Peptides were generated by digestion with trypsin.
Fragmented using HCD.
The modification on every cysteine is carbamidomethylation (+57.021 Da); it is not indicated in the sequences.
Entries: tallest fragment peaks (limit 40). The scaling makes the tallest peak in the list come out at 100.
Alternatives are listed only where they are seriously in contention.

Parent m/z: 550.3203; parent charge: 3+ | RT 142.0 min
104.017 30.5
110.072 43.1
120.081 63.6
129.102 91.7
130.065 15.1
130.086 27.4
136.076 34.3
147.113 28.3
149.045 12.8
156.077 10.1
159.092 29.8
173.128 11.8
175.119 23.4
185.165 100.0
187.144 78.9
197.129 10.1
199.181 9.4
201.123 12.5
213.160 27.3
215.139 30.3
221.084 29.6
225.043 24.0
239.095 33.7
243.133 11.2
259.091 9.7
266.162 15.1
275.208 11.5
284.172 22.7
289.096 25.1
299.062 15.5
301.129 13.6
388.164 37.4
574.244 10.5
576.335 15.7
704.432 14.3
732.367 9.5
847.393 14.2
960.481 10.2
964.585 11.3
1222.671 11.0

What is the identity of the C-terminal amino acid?
Lysine [K].

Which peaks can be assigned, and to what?
* 185.165 = a2
* 129.102 = y1-H2O
* 120.081 = imm. F
* 147.113 = y1
* 130.086 = y1-NH3
* 213.160 = b2
* 576.335 = y5
* 704.432 = y6
* 275.208 = y2
* 964.585 = y8
* 1222.671 = y10

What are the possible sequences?
LVTLEEFLKATEKK
ID confidence: 99%

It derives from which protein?
Nucleobindin-2 (NUCB2, P80303), residues 312 to 325.

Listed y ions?
y1, y2, y5, y6, y8 and y10.